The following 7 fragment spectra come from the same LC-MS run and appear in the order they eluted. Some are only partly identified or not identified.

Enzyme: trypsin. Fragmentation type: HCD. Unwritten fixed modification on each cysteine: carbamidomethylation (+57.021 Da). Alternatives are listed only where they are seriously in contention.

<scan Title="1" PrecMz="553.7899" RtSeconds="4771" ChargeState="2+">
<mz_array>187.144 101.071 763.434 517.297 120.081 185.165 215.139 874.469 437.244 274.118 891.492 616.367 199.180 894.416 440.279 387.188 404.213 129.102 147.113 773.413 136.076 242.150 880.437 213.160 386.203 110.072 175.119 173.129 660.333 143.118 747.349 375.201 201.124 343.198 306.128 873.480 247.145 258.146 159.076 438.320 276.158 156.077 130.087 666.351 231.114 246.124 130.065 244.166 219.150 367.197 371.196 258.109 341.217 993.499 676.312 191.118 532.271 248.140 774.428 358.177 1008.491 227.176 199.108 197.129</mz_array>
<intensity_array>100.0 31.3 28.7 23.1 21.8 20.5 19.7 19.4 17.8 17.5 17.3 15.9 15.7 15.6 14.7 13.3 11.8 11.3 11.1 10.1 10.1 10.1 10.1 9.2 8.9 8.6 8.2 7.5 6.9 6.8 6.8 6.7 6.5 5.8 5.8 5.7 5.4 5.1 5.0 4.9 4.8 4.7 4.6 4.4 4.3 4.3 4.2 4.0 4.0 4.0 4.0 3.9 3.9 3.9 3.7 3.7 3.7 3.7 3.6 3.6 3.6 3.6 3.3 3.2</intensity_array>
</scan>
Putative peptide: IVFADADLDK
Chance of being right: 0.90
Competing matches: none
Modifications: none; Chemical formula: C50H79N11O17; Precursor neutral mass: 1105.565 Da; Specificity: one end was not made by the enzyme
Assignments:
147.113,y_1
676.312,y_6
747.349,y_7
894.416,y_8
993.499,y_9
213.160,b_2
129.102,y_1-H2O
130.087,y_1-NH3
185.165,a_2
120.081,imm(F)

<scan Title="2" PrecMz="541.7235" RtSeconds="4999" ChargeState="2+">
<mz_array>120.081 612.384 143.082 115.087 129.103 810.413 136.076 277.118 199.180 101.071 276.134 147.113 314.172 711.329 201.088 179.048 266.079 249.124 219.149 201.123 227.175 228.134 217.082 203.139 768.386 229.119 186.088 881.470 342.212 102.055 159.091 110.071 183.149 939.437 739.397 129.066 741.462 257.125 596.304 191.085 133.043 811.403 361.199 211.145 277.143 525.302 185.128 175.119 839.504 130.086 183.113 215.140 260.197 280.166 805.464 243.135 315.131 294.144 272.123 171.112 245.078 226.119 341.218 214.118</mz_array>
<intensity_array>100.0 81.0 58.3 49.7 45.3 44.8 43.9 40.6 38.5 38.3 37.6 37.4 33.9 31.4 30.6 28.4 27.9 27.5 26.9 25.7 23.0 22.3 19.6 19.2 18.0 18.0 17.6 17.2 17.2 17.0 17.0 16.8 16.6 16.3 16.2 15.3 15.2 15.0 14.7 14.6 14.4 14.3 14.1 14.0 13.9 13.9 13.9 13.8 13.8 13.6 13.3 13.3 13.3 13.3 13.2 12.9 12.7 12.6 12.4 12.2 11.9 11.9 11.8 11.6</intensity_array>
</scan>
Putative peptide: GAAGIWTCSC
Chance of being right: 0.50
Competing matches: none
Precursor neutral mass: 1081.432 Da
Assignments:
179.048,y_1
266.079,y_2
129.066,b_2
257.125,b_4
101.071,a_2
133.043,imm(C(cam))
159.091,imm(W)

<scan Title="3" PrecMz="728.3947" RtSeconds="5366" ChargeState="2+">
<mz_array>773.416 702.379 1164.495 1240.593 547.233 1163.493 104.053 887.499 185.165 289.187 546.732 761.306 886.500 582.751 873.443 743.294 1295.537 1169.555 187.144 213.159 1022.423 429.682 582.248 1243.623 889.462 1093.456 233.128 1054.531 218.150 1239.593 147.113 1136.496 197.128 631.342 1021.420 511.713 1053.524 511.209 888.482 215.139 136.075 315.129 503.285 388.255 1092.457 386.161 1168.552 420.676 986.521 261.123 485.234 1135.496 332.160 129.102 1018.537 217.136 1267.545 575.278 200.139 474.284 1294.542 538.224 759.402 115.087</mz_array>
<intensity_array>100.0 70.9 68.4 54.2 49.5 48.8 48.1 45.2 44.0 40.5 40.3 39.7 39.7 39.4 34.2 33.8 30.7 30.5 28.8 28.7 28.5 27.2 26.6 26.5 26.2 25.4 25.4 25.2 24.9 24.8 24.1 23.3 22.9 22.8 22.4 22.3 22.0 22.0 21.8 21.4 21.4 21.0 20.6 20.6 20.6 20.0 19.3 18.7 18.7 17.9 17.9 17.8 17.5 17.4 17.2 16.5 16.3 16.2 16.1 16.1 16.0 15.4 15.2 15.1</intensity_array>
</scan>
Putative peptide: VLADALNAINNAEK
Chance of being right: 0.85
Competing matches: none
Modifications: none; Chemical formula: C62H106N18O22; Source protein: Small ribosomal subunit protein uS8A (RPS22A, Q96W54); Location: 6-19; Precursor neutral mass: 1454.775 Da; Specificity: one end was not made by the enzyme
Assignments:
147.113,y_1
575.278,y_5
759.402,y_7
873.443,y_8
986.521,y_9
1243.623,y_12
213.159,b_2
129.102,y_1-H2O
185.165,a_2

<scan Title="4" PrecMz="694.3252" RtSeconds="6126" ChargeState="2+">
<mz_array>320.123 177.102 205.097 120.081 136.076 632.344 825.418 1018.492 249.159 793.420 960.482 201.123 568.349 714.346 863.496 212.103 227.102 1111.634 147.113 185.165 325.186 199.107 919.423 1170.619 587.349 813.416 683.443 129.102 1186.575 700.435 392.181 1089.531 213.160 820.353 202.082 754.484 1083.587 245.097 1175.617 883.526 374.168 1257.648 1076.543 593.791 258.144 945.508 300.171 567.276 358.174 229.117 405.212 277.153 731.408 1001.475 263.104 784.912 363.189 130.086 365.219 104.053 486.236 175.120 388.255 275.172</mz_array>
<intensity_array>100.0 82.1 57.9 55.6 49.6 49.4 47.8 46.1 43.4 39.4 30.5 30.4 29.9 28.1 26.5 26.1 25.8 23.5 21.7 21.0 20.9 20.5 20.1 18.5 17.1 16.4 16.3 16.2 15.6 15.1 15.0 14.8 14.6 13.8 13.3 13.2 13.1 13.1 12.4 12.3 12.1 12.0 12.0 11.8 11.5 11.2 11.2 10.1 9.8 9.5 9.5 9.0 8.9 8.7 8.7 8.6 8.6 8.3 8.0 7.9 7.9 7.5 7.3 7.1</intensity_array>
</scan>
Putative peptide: SNPEFVFSDFAK
Chance of being right: 0.90
Competing matches: none
Modifications: none; Chemical formula: C65H90N14O20; Precursor neutral mass: 1386.636 Da; Specificity: one end was not made by the enzyme
Assignments:
147.113,y_1
365.219,y_3
567.276,y_5
714.346,y_6
813.416,y_7
960.482,y_8
1089.531,y_9
1186.575,y_10
593.791,y_10^2
202.082,b_2
129.102,y_1-H2O
130.086,y_1-NH3
201.123,y_2-NH3
120.081,imm(F)

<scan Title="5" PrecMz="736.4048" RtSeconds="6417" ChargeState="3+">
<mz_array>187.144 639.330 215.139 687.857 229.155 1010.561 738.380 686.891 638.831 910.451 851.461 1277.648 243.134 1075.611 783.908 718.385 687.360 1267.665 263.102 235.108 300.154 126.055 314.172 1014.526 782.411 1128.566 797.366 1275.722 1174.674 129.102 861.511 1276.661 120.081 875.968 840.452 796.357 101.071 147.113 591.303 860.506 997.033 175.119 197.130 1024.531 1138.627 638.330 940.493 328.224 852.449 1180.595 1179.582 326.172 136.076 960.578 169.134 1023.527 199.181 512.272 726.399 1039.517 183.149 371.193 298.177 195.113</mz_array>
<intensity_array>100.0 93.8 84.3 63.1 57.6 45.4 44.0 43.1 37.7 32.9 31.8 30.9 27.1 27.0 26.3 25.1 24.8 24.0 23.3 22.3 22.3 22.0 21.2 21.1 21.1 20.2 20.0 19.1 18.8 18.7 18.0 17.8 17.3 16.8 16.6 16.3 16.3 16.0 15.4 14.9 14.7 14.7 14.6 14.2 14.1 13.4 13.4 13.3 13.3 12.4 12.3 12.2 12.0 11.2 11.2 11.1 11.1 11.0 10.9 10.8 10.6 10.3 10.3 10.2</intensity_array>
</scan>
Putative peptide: TLLEAIDAIEQPSRPTDKPL
Chance of being right: 0.99
Competing matches: none
Modifications: none; Chemical formula: C97H163N25O33; Precursor neutral mass: 2206.193 Da; Specificity: one end was not made by the enzyme
Assignments:
229.155,y_2
1010.561,y_9
1138.627,y_10
1267.665,y_11
726.399,y_13^2
783.908,y_14^2
840.452,y_15^2
875.968,y_16^2
940.493,y_17^2
997.033,y_18^2
215.139,b_2
328.224,b_3
197.130,b_2-H2O
187.144,a_2
300.154,int(AID)
314.172,int(LEA)
371.193,int(IEQ)
101.071,imm(Q)

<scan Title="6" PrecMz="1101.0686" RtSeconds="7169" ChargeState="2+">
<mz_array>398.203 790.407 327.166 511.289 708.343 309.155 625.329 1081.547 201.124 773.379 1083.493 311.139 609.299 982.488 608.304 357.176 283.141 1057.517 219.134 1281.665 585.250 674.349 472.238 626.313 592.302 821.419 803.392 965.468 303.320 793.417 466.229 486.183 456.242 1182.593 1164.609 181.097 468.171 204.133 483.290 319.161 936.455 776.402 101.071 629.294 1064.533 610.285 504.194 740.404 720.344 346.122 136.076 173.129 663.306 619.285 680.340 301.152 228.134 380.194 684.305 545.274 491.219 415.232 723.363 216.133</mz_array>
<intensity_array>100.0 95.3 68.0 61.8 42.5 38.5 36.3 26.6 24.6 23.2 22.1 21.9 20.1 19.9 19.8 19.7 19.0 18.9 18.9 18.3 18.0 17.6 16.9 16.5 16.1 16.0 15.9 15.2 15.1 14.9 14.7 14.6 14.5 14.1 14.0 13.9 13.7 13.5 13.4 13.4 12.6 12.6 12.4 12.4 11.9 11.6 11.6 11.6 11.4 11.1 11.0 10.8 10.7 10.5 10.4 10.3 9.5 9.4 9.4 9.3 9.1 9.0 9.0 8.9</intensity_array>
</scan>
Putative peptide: VEGAVGNLGNAVTVTEDGTVVTV
Chance of being right: 0.90
Competing matches: none
Modifications: none; Chemical formula: C93H157N25O36; Precursor neutral mass: 2200.123 Da; Specificity: one end was not made by the enzyme
Assignments:
219.134,y_2
357.176,b_4
456.242,b_5
740.404,b_8
982.488,b_11
1081.547,b_12
1182.593,b_13
1281.665,b_14
609.299,b_7-H2O
610.285,b_7-NH3
723.363,b_8-NH3
965.468,b_11-NH3
1064.533,b_12-NH3
1164.609,b_13-H2O
201.124,a_2

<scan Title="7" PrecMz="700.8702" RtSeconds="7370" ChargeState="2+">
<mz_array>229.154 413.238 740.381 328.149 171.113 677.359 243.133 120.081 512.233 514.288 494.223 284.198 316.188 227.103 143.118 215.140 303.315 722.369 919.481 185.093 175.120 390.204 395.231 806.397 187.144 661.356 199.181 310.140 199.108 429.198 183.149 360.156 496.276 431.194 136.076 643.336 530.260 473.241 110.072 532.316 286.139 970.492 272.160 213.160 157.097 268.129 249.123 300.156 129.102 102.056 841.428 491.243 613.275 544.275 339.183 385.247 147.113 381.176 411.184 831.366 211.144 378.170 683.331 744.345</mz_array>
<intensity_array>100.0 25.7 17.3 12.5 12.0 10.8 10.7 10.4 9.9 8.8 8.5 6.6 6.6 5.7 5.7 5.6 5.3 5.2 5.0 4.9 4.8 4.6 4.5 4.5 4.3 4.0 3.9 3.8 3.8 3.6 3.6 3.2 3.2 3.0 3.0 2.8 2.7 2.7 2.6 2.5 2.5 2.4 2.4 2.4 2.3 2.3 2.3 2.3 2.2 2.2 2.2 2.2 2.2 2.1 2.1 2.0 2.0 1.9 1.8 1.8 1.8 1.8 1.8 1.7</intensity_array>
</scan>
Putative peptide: AVLEFTPETPSPL
Chance of being right: 0.99
Competing matches: none
Modifications: none; Chemical formula: C65H101N13O21; Precursor neutral mass: 1399.726 Da; Specificity: one end was not made by the enzyme
Assignments:
229.154,y_2
316.188,y_3
514.288,y_5
643.336,y_6
740.381,y_7
841.428,y_8
171.113,b_2
284.198,b_3
413.238,b_4
661.356,b_6
211.144,y_2-H2O
496.276,y_5-H2O
722.369,y_7-H2O
395.231,b_4-H2O
970.492,b_9-H2O
143.118,a_2
385.247,a_4
157.097,int(PS-CO)
185.093,int(PS)
199.108,int(TP)
213.160,int(VL)
215.140,int(LE-CO)
227.103,int(PE)
243.133,int(LE)
249.123,int(FT)
268.129,int(TPS-H2O)
286.139,int(TPS)
310.140,int(TPE-H2O)
328.149,int(TPE)
390.204,int(LEF)
429.198,int(TPET)
512.233,int(PETPS)
102.056,imm(E)
120.081,imm(F)